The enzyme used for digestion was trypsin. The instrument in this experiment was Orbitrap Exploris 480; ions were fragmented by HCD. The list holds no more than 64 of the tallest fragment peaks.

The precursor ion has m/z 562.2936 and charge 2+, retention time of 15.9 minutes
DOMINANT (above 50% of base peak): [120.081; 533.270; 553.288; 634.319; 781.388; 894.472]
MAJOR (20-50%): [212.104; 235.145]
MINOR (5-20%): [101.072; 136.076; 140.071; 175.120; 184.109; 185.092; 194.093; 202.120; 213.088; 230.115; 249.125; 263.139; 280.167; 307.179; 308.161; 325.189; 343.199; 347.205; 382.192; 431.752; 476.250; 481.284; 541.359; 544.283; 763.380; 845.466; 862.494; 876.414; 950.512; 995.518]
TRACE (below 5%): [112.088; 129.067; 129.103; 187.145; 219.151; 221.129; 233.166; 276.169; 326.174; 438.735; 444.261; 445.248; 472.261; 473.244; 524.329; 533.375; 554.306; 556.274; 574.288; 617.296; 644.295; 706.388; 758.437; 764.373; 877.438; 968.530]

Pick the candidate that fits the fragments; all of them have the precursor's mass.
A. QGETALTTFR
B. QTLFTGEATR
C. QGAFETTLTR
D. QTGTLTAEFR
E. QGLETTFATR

Option B, QTLFTGEATR. Count the b and y ions that match: 2 for A, 11 for B, 3 for C, 4 for D and 4 for E.

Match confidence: 0.99
Marked peaks: 101.07 = a1, 112.09 = R-NH3 immonium, 120.08 = F immonium, 175.12 = y1, 202.12 = a2, 212.10 = b2-H2O, 213.09 = b2-NH3, 221.13 = int FT-CO, 230.12 = b2, 249.13 = int FT, 276.17 = y2, 325.19 = b3-H2O, 326.17 = b3-NH3, 343.20 = b3, 347.21 = y3, 382.19 = y7-H2O++, 438.74 = y8-H2O++, 472.26 = b4-H2O, 473.24 = b4-NH3, 476.25 = y4, 533.27 = y5, 553.29 = precursor-H2O++, 574.29 = b5-NH3, 617.30 = y6-NH3, 634.32 = y6, 763.38 = y7-H2O, 781.39 = y7, 877.44 = y8-NH3, 894.47 = y8, 995.52 = y9